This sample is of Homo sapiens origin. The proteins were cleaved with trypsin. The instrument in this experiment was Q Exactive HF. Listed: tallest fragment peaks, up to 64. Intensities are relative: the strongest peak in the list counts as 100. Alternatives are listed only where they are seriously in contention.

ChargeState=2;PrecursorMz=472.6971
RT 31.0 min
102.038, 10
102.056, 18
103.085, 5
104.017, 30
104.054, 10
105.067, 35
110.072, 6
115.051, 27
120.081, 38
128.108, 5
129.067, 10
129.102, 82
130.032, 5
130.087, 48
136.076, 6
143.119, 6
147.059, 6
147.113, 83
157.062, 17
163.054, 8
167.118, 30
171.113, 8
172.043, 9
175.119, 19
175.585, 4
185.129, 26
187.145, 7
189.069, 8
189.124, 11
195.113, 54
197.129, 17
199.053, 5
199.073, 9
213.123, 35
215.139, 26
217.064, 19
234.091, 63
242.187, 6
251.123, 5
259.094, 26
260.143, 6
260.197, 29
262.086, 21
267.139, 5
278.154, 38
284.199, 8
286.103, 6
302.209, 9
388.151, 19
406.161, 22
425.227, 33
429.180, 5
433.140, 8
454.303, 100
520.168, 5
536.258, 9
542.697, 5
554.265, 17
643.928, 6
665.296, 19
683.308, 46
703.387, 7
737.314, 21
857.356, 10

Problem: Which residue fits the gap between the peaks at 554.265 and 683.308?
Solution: Gap 129.043: glutamate (E), residue mass 129.043.

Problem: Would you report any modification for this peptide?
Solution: Yes, it has propionamide on C2.

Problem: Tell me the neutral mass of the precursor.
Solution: Taking the proton mass 1.00728 off the m/z and then multiplying by 2 gives 943.380 Da.

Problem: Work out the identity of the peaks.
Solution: 102.056 (imm(E)) | 104.054 (imm(M)) | 120.081 (imm(F)) | 129.102 (y1-H2O) | 130.087 (y1-NH3) | 147.113 (y1) | 234.091 (a2) | 260.143 (y2-H2O) | 262.086 (b2) | 278.154 (y2) | 388.151 (int. EEF-H2O) | 406.161 (int. EEF) | 425.227 (y3) | 429.180 (y6++) | 433.140 (int. C(pam)EE) | 520.168 (b4) | 536.258 (y4-H2O) | 554.265 (y4) | 665.296 (y5-H2O) | 683.308 (y5) | 857.356 (y6)

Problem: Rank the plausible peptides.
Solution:
* SC(pam)EEFMK	fairly high

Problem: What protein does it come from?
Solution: Calbindin (CALB1, P05937), residues 99 to 105.